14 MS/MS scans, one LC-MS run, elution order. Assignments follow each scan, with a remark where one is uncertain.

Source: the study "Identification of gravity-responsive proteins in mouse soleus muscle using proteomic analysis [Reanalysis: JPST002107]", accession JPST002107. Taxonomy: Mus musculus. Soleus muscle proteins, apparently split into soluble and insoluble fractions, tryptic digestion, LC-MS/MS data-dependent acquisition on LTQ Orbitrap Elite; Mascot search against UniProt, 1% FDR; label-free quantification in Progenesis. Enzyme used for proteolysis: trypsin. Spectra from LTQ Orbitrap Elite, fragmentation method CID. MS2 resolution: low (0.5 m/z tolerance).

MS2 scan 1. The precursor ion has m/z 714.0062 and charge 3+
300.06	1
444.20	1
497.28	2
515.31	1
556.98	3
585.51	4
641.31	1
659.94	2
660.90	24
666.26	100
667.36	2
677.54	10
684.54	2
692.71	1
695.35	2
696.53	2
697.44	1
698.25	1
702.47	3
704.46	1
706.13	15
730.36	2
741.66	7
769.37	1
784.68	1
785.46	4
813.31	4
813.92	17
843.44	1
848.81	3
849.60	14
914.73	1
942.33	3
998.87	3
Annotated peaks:
y11++: 556.98
y12++ +G: 585.51
y14++ +P(ox)A: 677.54
y15++ +G: 706.13
y16++ +A: 741.66
y18++ +GS: 813.31
y19++ +A: 848.81
y21++ +GE: 942.33
y22++ +P(ox): 998.87
y22+++: 666.26
y23+++ +S: 695.35
Ranked matches: {"GSP(ox)GEAGSAGP(ox)AGPP(ox)GLRGSP(ox)GSR": "speculative, 35%", "something else": "fair, 65%"}

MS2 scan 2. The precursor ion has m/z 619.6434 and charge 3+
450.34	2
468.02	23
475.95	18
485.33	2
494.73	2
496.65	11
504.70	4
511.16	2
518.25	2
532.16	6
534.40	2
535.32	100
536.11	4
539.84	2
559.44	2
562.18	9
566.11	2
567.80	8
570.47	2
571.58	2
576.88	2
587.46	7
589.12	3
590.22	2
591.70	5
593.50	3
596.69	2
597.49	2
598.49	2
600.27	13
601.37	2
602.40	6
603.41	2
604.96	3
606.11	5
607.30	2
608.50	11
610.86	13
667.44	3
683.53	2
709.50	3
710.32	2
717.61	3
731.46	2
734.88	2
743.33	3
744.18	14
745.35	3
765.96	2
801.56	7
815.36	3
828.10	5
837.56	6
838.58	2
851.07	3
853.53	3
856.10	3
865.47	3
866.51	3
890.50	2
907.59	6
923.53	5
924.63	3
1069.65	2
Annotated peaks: nothing assigned
Ranked matches: unidentified

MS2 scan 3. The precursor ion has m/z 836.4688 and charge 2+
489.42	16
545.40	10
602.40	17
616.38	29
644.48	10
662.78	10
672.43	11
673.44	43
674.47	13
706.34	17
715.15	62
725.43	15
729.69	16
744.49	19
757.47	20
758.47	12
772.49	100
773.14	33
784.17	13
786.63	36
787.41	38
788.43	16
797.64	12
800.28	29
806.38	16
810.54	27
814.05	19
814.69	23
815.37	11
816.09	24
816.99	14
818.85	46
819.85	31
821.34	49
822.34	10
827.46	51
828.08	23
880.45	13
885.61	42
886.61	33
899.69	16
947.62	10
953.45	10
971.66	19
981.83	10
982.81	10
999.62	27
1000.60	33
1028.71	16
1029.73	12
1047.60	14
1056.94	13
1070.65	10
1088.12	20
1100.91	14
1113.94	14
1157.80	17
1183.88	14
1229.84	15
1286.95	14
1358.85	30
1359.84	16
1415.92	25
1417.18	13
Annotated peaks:
y4: 545.40
y6 +VE: 773.14
b7: 899.69
b6-H2O: 810.54
precursor-H2O++: 827.46
Ranked matches: {"W(diox)RLLQVAVEDRVR": "speculative, 35%", "something else": "fair, 65%"}

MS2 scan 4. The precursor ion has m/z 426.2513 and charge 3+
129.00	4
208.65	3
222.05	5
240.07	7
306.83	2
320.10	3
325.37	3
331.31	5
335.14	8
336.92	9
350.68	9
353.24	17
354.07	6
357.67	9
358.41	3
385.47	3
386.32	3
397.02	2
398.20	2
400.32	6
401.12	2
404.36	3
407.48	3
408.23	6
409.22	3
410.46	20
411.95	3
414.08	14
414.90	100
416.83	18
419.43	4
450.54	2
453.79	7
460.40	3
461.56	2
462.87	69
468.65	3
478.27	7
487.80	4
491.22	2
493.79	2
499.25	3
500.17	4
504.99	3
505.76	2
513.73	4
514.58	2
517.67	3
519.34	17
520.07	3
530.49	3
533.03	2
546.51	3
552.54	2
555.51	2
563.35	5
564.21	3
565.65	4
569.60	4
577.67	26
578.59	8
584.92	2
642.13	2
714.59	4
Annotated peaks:
y3 +SPK: 331.31
y4 +F: 478.27
y6++ +HV: 357.67
y7++ +L: 414.08
y8++ +P: 462.87
y9++ +I: 519.34
b2 +(pyro)-EK: 240.07
b3 +I: 353.24
b5 +PL: 563.35
b6++ +H: 350.68
b3 13C: 354.07
Ranked matches: {"(pyro)-EKIPLHVFSPK": "fair, 65%", "something else": "speculative, 35%"}

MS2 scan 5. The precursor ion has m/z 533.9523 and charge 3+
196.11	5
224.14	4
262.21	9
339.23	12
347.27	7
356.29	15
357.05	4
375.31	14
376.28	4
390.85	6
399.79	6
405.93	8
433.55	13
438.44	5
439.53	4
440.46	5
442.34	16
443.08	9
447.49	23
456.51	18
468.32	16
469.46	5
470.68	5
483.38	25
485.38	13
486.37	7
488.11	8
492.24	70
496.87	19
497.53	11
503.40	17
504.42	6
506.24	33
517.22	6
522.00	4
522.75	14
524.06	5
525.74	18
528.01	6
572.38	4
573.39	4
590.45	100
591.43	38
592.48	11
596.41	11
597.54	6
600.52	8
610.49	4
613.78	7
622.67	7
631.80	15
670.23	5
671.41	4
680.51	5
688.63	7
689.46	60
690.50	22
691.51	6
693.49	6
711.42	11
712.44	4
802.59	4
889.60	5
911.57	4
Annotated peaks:
y2 +SR: 262.21
y3 +L: 375.31
y4 +Q: 503.40
y5 +S: 590.45
y6 +V: 689.46
y7 +L: 802.59
y8 +S: 889.60
b6: 711.42
b6++: 356.29
b7++ +S: 399.79
b8 +L: 911.57
b8++: 456.51
b9++ +V: 506.24
y5-H2O: 572.38
y5-NH3: 573.39
b3-H2O: 339.23
b4-H2O: 468.32
b5-H2O: 596.41
b6-H2O: 693.49
b8-H2O++: 447.49
b9-H2O++: 496.87
y3 13C: 376.28
b4-H2O 13C: 469.46
y4 13C: 504.42
y5 13C: 591.43
b5-H2O 13C: 597.54
y6 13C: 690.50
b6 13C: 712.44
Ranked matches: {"QLDEKD(-h2o)SLVSQLSR": "tentative, 40%", "QLD(-h2o)EKDSLVSQLSR": "speculative, 25%", "QLDE(-h2o)KDSLVSQLSR": "speculative, 15%", "QLDEKDS(-h2o)LVSQLSR": "speculative, 5%", "something else": "speculative, 15%"}
The site of the modification is ambiguous.

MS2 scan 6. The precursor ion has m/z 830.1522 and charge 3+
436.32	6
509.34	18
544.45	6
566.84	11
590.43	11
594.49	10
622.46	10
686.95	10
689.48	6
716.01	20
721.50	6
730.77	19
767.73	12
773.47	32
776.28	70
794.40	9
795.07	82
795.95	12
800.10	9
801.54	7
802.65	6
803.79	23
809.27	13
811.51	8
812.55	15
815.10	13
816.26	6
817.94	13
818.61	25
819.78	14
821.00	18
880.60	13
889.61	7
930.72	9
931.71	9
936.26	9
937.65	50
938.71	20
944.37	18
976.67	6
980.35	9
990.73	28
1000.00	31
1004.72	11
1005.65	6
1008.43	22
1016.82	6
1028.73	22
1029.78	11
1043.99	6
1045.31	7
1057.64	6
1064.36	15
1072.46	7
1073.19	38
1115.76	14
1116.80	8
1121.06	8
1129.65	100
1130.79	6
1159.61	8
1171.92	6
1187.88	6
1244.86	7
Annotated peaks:
y4: 509.34
y5 +I: 622.46
y6 +V: 721.50
y7 +P: 818.61
y9 +PL: 1028.73
y10 +S: 1115.76
y14++: 776.28
y15++ +A: 811.51
b9: 937.65
b12 +PPI: 1244.86
b13++ +Q: 686.95
b14++ +S: 730.77
y7-NH3: 801.54
y7 13C: 819.78
b9 13C: 938.71
y9 13C: 1029.78
y10 13C: 1116.80
Ranked matches: {"RPIPISTTAPPIQSPLPVIPHQK isolated at M+1": "fair, 80%", "RPIPISTTAPPIQ(deam)SPLPVIPHQK": "speculative, 10%", "something else": "speculative, 10%"}

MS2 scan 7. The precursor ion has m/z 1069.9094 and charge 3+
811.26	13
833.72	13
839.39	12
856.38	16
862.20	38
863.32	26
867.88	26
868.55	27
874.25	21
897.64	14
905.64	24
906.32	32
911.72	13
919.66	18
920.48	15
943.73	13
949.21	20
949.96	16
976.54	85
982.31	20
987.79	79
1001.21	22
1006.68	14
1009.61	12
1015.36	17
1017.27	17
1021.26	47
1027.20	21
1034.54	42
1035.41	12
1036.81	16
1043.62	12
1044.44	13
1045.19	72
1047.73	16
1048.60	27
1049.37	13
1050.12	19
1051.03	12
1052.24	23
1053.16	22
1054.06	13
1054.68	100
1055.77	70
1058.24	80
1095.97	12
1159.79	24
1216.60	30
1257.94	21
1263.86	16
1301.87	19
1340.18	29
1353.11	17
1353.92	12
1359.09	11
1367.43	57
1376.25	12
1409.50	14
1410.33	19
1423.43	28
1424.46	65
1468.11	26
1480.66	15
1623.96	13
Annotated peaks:
b9: 1054.68
b17++: 976.54
b18++ +H: 1045.19
b19++ +T: 1095.97
b20++ +Q: 1159.79
b21++ +N: 1216.60
b24++ +TSL: 1367.43
b26+++ +IN: 987.79
b27+++ +T: 1021.26
b26++ or b13-NH3: 1480.66
b9 13C: 1055.77
Ranked matches: {"RVAEQELLDASERVQ(deam)LLHTQNTSLINTK": "speculative, 25%", "RVAEQ(deam)ELLDASERVQLLHTQNTSLINTK": "speculative, 15%", "something else": "tentative, 60%"}
The site of the modification is ambiguous.

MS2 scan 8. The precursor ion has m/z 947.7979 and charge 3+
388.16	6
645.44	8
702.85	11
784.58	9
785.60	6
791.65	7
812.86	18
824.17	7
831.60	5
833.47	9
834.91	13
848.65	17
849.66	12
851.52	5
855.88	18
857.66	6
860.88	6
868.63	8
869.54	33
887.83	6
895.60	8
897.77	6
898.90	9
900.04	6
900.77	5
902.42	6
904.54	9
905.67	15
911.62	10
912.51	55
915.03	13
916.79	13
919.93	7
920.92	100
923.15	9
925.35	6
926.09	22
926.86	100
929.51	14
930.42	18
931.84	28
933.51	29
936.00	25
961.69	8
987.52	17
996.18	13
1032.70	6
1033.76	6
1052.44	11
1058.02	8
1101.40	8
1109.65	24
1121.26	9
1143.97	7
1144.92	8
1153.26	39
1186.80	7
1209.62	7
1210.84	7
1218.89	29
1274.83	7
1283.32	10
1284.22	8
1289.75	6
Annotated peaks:
y7: 848.65
y8 +L: 961.69
y9 +A: 1032.70
y11 +EQ: 1289.75
y11++: 645.44
y12++ +D: 702.85
y14++ +IE: 824.17
y17++ +Q(deam)SK: 996.18
y18++ +L: 1052.44
y19++ +N: 1109.65
y20++ +S: 1153.26
y21++ +M: 1218.89
y21+++: 812.86
y22++ +E: 1283.32
y22+++: 855.88
b7: 851.52
b15++: 905.67
y21-H2O++: 1209.62
b3-H2O: 388.16
y16++ or b16-H2O++: 931.84
y7 13C: 849.66
Ranked matches: {"EFEMSNLQ(deam)SKIEDEQALGM(ox)QLQKK": "fair, 80%", "something else": "speculative, 20%"}

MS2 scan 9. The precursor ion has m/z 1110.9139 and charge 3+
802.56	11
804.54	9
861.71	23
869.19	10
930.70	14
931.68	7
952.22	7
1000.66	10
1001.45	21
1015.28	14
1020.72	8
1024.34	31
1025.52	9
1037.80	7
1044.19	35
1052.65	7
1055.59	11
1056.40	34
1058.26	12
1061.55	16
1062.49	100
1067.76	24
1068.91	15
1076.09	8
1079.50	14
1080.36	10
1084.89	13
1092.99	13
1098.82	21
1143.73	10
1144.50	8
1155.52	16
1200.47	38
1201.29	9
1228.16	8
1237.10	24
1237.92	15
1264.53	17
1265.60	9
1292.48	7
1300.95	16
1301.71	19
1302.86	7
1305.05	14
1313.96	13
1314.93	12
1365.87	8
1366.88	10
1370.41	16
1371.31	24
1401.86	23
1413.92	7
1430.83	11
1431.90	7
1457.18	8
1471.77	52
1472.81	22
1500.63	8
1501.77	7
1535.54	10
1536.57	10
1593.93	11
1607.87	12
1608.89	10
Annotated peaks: nothing assigned
Ranked matches: unknown

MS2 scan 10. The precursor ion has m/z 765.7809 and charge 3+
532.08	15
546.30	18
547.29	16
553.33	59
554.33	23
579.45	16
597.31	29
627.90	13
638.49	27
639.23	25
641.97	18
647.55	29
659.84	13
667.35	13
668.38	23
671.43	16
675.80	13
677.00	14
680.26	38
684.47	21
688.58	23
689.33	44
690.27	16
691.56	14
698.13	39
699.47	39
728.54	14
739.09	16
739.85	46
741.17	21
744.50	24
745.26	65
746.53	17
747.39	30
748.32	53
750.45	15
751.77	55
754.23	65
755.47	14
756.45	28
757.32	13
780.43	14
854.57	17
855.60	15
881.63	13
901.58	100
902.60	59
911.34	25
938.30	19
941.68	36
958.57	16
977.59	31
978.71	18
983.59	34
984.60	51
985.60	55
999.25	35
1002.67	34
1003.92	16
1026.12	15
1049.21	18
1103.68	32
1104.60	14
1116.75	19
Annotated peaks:
y6: 691.56
y8 +PL: 901.58
y9 +T: 1002.67
y10 +T: 1103.68
y18+++: 680.26
b12++: 698.13
b13++ +P: 746.53
b16++ +LTD: 911.34
y8 13C: 902.60
y10 13C: 1104.60
Ranked matches: {"(cam)-LSVDLRPLKITTPLTDQTVK": "speculative, 20%", "LSVDLRPLK(cam)ITTPLTDQTVK": "speculative, 15%", "something else": "fair, 65%"}
The site of the modification is ambiguous.

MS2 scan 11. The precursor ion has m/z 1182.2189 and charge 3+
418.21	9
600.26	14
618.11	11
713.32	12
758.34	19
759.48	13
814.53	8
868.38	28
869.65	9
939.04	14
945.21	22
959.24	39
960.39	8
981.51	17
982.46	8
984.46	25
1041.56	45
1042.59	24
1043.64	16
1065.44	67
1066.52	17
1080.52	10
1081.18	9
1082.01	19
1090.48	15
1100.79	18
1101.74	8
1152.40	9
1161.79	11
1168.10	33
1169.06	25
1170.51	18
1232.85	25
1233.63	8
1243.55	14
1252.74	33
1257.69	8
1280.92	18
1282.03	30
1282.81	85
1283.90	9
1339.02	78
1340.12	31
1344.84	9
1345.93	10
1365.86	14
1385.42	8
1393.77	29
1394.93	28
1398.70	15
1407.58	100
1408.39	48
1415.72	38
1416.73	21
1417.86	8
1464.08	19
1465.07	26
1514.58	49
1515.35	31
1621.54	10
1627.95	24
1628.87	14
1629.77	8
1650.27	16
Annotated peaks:
y7: 758.34
y9 +PE: 984.46
y10 +G: 1041.56
y11 +E: 1170.51
y12 +S: 1257.69
y13 +S: 1344.84
y14 +A: 1415.72
y16 +PD: 1627.95
y16++: 814.53
y21++: 1090.48
y22++ +R: 1168.10
y23++ +E: 1232.85
y24++ +V: 1282.03
y25++ +I: 1339.02
y26++ +H: 1407.58
y27++ +L: 1464.08
y28++ +T: 1514.58
y30++ +DV: 1621.54
b18++: 1065.44
b22++: 1252.74
b30++: 1650.27
b25-H2O++: 1385.42
b30+++ or b19++: 1100.79
y10 13C: 1042.59
y14 13C: 1416.73
y16 13C: 1628.87
Ranked matches: {"(carb)-MEDVTLHIVERPYSGFPDASSEGPEPTQGEAR": "tentative, 60%", "something else": "tentative, 40%"}

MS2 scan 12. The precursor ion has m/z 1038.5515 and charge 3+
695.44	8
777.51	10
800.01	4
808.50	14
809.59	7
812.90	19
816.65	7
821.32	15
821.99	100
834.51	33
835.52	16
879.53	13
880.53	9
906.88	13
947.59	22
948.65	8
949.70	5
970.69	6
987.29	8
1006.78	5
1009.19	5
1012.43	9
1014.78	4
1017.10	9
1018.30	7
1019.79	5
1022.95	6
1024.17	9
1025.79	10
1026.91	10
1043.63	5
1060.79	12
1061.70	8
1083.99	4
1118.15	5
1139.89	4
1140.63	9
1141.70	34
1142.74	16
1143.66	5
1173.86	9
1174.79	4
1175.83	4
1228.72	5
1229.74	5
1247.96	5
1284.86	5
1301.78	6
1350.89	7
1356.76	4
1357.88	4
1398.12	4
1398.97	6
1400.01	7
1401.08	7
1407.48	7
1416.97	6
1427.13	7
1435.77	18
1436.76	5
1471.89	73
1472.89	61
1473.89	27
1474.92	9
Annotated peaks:
y7: 777.51
y8 +G: 834.51
y9 +L: 947.59
y10 +L: 1060.79
y11 +L: 1173.86
y12 +Q: 1301.78
y13 +D: 1416.97
y22++: 1247.96
b7: 879.53
b9 +YV: 1141.70
b10 +S: 1228.72
b11 +Q: 1356.76
b12 +D: 1471.89
b15++ +PKD: 906.88
b16++ +Q: 970.69
y10-NH3: 1043.63
y8 13C: 835.52
b7 13C: 880.53
y9 13C: 948.65
y10 13C: 1061.70
b9 13C: 1142.74
y11 13C: 1174.79
b10 13C: 1229.74
b11 13C: 1357.88
b12 13C: 1472.89
Ranked matches: {"AYLRDFIYVSQDPKDQLLLGPTYATPK isolated at M+1": "tentative, 55%", "AYLRDFIYVSQ(deam)DPKDQLLLGPTYATPK": "speculative, 25%", "AYLRDFIYVSQDPKDQ(deam)LLLGPTYATPK": "speculative, 5%", "something else": "speculative, 15%"}

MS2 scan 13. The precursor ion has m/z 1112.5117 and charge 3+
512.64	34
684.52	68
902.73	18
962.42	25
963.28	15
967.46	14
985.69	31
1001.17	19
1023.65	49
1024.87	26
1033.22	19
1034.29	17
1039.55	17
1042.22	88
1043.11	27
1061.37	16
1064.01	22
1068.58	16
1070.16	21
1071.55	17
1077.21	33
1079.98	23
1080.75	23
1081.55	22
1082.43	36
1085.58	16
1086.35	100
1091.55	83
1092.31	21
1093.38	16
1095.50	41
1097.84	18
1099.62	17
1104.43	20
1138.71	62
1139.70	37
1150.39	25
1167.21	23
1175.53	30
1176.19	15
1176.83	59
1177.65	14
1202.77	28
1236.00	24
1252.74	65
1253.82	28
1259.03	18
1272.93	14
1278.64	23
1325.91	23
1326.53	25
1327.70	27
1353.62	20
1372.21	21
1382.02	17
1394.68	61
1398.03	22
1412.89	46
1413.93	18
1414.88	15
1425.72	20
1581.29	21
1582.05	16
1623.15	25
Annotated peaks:
y6: 684.52
y11: 1325.91
y16++: 962.42
y20++: 1176.19
b10: 985.69
b11 +P: 1082.43
b13 +GL: 1252.74
b14 +C(cam): 1412.89
b29++: 1581.29
b13 13C: 1253.82
b14 13C: 1413.93
Ranked matches: {"ALGALVDNC(cam)APGLC(cam)PDWEAWDPN(deam)QPVQNAR": "tentative, 40%", "ALGALVDNC(cam)APGLC(cam)PDWEAWDPNQ(deam)PVQNAR": "speculative, 20%", "something else": "tentative, 40%"}
The site of the modification is ambiguous.

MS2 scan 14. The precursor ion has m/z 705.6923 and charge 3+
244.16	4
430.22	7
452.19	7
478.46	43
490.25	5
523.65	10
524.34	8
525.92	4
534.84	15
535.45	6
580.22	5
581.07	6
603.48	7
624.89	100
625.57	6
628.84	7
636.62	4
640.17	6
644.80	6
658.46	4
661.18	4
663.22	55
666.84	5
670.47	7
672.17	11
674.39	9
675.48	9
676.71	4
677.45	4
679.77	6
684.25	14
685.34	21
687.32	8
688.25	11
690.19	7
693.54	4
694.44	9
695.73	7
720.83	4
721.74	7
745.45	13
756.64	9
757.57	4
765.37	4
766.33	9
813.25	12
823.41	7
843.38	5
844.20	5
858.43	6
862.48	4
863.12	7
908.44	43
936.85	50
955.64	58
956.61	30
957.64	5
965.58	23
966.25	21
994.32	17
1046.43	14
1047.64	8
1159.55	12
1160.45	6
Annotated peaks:
y4: 430.22
y6 +LD: 658.46
y10++: 581.07
y14++: 766.33
y15++ +D: 823.41
y17++ +PE: 936.85
y17+++: 624.89
y18++ +D: 994.32
y18+++: 663.22
b3 +GAD: 244.16
b7: 684.25
b10 +ITG: 955.64
b10++: 478.46
b13++ +AFK(cam): 679.77
b16++ +VLD: 843.38
b5-H2O: 452.19
Ranked matches: {"GADPEDVITGAFK(cam)VLDPEGK": "tentative, 55%", "GADPED(cam)VITGAFKVLDPEGK": "speculative, 5%", "something else": "tentative, 40%"}
The site of the modification is ambiguous.